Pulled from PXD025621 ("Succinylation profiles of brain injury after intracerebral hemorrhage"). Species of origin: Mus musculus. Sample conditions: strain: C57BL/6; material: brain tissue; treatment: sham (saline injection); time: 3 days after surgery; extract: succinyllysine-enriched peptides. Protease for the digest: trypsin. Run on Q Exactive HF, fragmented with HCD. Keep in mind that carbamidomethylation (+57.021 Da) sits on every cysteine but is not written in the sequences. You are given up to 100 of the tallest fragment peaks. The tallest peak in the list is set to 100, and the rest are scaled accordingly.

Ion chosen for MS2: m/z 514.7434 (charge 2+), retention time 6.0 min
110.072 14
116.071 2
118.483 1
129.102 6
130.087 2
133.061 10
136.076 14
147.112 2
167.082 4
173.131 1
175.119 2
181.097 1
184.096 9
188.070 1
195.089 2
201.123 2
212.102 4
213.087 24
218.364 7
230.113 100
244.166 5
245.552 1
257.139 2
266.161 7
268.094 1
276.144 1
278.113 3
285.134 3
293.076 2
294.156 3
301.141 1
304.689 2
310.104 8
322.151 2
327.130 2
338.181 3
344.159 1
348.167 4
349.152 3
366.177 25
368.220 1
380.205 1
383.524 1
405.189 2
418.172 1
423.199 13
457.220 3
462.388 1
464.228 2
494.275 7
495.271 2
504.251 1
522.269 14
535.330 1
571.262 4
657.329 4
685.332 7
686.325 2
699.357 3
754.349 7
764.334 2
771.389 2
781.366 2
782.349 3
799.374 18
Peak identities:
| m/z | ion |
|---|---|
| 110.072 | imm. H |
| 133.061 | y1 |
| 136.076 | imm. Y |
| 195.089 | int. HG |
| 201.123 | a1 |
| 212.102 | y2-H2O |
| 213.087 | y2-NH3 |
| 230.113 | y2 |
| 278.113 | int. YN |
| 294.156 | int. HGV |
| 327.130 | y3-NH3 |
| 338.181 | a2 |
| 344.159 | y3 |
| 348.167 | b2-H2O |
| 349.152 | b2-NH3 |
| 366.177 | b2 |
| 405.189 | b3-H2O |
| 423.199 | b3 |
| 457.220 | int. HGVY |
| 494.275 | a4 |
| 522.269 | b4 |
| 685.332 | b5 |
| 781.366 | b6-H2O |
| 782.349 | b6-NH3 |
| 799.374 | b6 |
Interpretation: K(succ)HGVYNPN (0.90)
Monoisotopic mass: 1027.4723 Da; Explained intensity: 72%; Backbone bonds with an ion: 6 of 7; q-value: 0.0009; Source protein: Malate dehydrogenase, mitochondrial (Mdh2, P08249); Location: 157-164; Taxon: Mus musculus; Precursor neutral mass: 1027.472 Da; Specificity: one end was not made by the enzyme